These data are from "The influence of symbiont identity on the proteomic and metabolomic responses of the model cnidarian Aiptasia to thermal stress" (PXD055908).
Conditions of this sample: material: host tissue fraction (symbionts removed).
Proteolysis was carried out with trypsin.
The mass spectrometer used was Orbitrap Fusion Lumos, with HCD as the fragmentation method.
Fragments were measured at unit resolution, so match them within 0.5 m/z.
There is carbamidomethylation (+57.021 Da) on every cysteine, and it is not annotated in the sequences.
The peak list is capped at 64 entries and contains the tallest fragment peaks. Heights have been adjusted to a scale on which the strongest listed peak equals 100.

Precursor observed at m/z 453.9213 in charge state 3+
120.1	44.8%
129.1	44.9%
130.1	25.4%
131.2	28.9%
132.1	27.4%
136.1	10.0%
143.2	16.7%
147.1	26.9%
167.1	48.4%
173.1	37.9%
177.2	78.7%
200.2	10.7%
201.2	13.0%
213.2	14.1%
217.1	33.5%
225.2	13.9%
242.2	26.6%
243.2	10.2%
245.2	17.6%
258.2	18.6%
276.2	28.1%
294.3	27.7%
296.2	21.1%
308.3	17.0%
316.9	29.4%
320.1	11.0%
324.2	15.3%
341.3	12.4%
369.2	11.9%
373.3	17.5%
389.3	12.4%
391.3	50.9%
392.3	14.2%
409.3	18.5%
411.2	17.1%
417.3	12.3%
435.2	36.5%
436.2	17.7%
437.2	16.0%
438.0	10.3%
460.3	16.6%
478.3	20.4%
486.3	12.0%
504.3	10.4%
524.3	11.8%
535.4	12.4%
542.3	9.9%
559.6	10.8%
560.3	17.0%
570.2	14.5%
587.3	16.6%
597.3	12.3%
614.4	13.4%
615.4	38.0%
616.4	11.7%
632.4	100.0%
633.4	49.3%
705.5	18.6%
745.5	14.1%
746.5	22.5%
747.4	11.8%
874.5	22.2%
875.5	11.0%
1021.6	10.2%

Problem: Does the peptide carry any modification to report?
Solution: No modifications to list.

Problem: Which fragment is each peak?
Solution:
| m/z | ion |
|---|---|
| 120.1 | immonium F |
| 129.1 | y1-H2O |
| 147.1 | y1 |
| 225.2 | b2-NH3 |
| 242.2 | b2 |
| 258.2 | y2-H2O |
| 276.2 | y2 |
| 391.3 | y3 |
| 392.3 | y3 isotope |
| 486.3 | b4 |
| 504.3 | y4 |
| 614.4 | b5 |
| 746.5 | y6 |
| 747.4 | y6 isotope |
| 874.5 | y7 |
| 875.5 | y7 isotope |
| 1021.6 | y8 |

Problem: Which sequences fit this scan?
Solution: LQPFKLEIDEK, 0.99

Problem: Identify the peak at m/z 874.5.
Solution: m/z: 874.5 | Ion: y7 | Description: the last 7 residues (KLEIDEK), charge 1+